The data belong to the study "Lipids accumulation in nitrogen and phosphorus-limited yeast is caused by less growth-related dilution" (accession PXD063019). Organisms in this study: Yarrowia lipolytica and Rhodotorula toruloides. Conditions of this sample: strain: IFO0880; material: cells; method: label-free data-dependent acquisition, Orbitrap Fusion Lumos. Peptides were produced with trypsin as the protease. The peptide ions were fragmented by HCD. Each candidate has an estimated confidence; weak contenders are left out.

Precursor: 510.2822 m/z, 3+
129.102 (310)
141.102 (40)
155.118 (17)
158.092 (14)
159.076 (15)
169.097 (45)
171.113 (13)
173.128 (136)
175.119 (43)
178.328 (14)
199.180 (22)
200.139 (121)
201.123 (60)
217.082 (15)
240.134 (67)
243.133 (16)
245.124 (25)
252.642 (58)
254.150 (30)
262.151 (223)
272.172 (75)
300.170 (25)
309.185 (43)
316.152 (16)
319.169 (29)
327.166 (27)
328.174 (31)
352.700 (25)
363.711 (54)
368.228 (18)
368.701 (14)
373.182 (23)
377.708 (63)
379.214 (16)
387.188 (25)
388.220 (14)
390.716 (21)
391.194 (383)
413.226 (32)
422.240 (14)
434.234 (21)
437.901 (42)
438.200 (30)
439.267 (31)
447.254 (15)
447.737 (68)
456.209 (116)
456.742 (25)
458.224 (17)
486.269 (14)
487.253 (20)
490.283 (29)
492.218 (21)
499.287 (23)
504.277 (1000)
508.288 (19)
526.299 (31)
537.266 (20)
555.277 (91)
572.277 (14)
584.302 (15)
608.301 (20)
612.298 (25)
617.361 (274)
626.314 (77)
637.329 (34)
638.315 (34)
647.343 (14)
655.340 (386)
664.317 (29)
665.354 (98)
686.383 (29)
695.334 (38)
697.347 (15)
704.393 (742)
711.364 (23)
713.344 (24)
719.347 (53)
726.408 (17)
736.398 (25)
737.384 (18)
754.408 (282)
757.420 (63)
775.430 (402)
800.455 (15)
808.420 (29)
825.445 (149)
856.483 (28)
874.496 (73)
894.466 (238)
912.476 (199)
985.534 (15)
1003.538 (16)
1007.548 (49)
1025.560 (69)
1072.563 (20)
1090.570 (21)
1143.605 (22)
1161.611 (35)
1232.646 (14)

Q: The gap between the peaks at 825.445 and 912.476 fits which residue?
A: They sit 87.031 apart, and that matches serine (S) (residue mass 87.032).

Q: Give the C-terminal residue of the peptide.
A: R, arginine.

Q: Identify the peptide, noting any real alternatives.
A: AKPAASEVASILESR
Estimated confidence: fairly confident, 90%
Not ruled out: KAPAASEVASILESR, doubtful, 5%

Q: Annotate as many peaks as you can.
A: 175.119 -> y1, 262.151 -> y2, 391.194 -> y3, 504.277 -> y4, 252.642 -> y4++, 617.361 -> y5, 309.185 -> y5++, 704.393 -> y6, 352.700 -> y6++, 775.430 -> y7, 388.220 -> y7++, 874.496 -> y8, 1003.538 -> y9, 1090.570 -> y10, 1161.611 -> y11, 1232.646 -> y12, 665.354 -> y13++, 200.139 -> b2, 368.228 -> b4, 439.267 -> b5, 526.299 -> b6, 655.340 -> b7, 328.174 -> b7++, 754.408 -> b8, 377.708 -> b8++, 825.445 -> b9, 413.226 -> b9++, 912.476 -> b10, 456.742 -> b10++, 1025.560 -> b11, 158.092 -> y1-NH3, 245.124 -> y2-NH3, 373.182 -> y3-H2O, 486.269 -> y4-H2O, 487.253 -> y4-NH3, 686.383 -> y6-H2O, 757.420 -> y7-H2O, 379.214 -> y7-H2O++, 856.483 -> y8-H2O, 985.534 -> y9-H2O, 1072.563 -> y10-H2O, 1143.605 -> y11-H2O, 422.240 -> b5-NH3, 508.288 -> b6-H2O, 637.329 -> b7-H2O, 638.315 -> b7-NH3, 319.169 -> b7-H2O++, 736.398 -> b8-H2O, 737.384 -> b8-NH3, 368.701 -> b8-H2O++, 808.420 -> b9-NH3, 894.466 -> b10-H2O, 447.737 -> b10-H2O++, 1007.548 -> b11-H2O, 141.102 -> int PA-CO, 159.076 -> int AS, 169.097 -> int PA, 171.113 -> int VA, 173.128 -> int SI-CO, 201.123 -> int SI, 217.082 -> int SE, 240.134 -> int PAA, 243.133 -> int LE, 316.152 -> int SEV, 327.166 -> int PAAS, 387.188 -> int ASEV, 456.209 -> int PAASE, 555.277 -> int PAASEV

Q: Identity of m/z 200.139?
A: mz=200.139; ion=b2; description=the first 2 residues (AK), charge 1+

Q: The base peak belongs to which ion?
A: At m/z 504.277 the ion is y4, which denotes the last 4 residues (LESR), charge 1+.